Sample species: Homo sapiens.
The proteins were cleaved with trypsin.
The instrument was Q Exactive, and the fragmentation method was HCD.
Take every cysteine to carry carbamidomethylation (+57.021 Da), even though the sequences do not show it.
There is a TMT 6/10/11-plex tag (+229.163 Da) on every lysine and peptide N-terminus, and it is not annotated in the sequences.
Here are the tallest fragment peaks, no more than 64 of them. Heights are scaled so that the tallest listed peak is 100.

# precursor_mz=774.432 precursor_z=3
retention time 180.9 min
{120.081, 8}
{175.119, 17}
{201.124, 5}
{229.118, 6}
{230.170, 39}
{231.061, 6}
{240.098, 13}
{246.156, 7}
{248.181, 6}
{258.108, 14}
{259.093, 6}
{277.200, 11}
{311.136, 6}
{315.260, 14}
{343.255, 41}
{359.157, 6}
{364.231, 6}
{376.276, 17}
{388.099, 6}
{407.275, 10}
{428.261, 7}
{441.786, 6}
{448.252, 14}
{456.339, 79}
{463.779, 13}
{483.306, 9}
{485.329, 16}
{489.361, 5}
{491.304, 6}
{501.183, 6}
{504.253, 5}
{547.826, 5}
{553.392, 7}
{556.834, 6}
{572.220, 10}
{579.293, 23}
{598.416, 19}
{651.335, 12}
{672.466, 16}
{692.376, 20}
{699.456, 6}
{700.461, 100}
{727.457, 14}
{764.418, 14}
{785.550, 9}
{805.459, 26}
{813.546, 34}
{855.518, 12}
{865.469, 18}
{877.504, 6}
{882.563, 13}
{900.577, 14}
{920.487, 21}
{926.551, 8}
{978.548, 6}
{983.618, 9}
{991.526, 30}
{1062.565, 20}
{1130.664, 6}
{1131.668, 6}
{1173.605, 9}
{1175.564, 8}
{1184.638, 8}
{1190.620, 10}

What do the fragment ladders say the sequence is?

Precursor (3+) at m/z 774.432: neutral mass 2320.274 Da.

y ladder, starting at 19.018 for water plus a proton, read from the C-terminus:
y1 376.276: +357.258 = K(+229.16)
y2 491.304: +115.028 = D
y3 651.335: +160.031 = C(+57.02)
y4 764.418: +113.083 = L/I
y5 877.504: +113.086 = L/I
Whole peptide (MH+) minus the last y ion: 1443.78 = a gap that this step does not resolve

b series | from N-terminus | start H+ (1.007):
b? 485.329: +484.322 = a gap consistent with R + V, after taking off the terminal +229.16
b? 598.416: +113.087 = L/I
b? 727.457: +129.041 = E
b? 855.518: +128.061 = Q
b? 926.551: +71.033 = A
b? 1184.638: +258.087 = maybe E + E

The complement of y 877.504 lies 260.15 from b 1184.638: a gap consistent with F + L/I

Putting the steps together: <gap 484.322>LEQA<gap 258.087><gap 260.15>LLCDK. This is not a full sequence. L = Leu or Ile.

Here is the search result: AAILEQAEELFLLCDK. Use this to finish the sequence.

[TMT6plex]-AAI weighs 484.321, for the gap of 484.322.
EE weighs 258.085, for the gap of 258.087.
LF weighs 260.152, for the gap of 260.15.
Whole peptide: calculated 2320.275 Da, measured 2320.274.

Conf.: 0.99
Fragment assignments:
y1: 376.276
y2: 491.304
y2++: 246.156
y3: 651.335
y4: 764.418
y5: 877.504
b3: 485.329
b4: 598.416
b5: 727.457
b6: 855.518
b7: 926.551
b9: 1184.638
Imm-F: 120.081
cleaved tag: 230.170
Further peaks fit a co-eluting peptide: ILPFLSTEQAADILMTTAR [z=3] - y1 175.119, y4 448.252, b2 456.339, b3 553.392, y5 579.293, y6 692.376, b4 700.461, y7 805.459, b5 813.546, b6 900.577, y8 920.487, y9 991.526, y10 1062.565, b8 1130.664, y11 1190.620